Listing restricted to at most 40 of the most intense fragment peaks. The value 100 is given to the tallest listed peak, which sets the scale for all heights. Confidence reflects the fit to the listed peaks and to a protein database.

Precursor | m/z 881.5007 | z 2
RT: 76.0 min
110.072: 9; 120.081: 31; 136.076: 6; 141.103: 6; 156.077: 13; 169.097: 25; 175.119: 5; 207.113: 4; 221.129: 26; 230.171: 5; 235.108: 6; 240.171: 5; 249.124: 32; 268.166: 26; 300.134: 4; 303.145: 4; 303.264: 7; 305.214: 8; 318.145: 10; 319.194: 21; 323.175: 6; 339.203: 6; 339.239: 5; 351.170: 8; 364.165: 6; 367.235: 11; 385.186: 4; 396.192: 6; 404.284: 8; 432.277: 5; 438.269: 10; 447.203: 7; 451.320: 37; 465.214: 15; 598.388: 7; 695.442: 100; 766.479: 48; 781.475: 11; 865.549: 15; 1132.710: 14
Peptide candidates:
- TFFSFPAVVAPFK(+304.21) - 99%
Molecular formula: C83[13C]7H129N15[15N]2O19; Mass error: +2.4 ppm; Matched intensity: 73%; Bond coverage: 8 of 12; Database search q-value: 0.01; Taxon: Homo sapiens; Order not fixed by the main ion series: T1-F2, S4-F5, P6-V8
Annotated peaks:
110.072: 9 [none]; 120.081: 31 [imm F]; 136.076: 6 [none]; 141.103: 6 [int(PA-28)]; 156.077: 13 [none]; 169.097: 25 [int(PA)]; 175.119: 5 [none]; 207.113: 4 [int(FS-28)]; 221.129: 26 [a_2]; 230.171: 5 [none]; 235.108: 6 [int(FS)]; 240.171: 5 [none]; 249.124: 32 [b_2]; 268.166: 26 [int(PAV)]; 300.134: 4 [none]; 303.145: 4 [none]; 303.264: 7 [none]; 305.214: 8 [cleaved tag]; 318.145: 10 [none]; 319.194: 21 [none]; 323.175: 6 [none]; 339.203: 6 [none]; 339.239: 5 [none]; 351.170: 8 [none]; 364.165: 6 [none]; 367.235: 11 [int(PAVV)]; 385.186: 4 [none]; 396.192: 6 [b_3]; 404.284: 8 [none]; 432.277: 5 [none]; 438.269: 10 [int(PAVVA)]; 447.203: 7 [none]; 451.320: 37 [y_1]; 465.214: 15 [b_4-18]; 598.388: 7 [y_2]; 695.442: 100 [y_3]; 766.479: 48 [y_4]; 781.475: 11 [none]; 865.549: 15 [y_5]; 1132.710: 14 [y_8]

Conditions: organism=Homo sapiens. Sample conditions: material: cells; health: childhood B cell precursor acute lymphoblastic leukemia; extract: soluble protein after heat treatment; fraction: 55. Proteins were subjected to digestion with trypsin. Spectra from Q Exactive HF, fragmentation method HCD.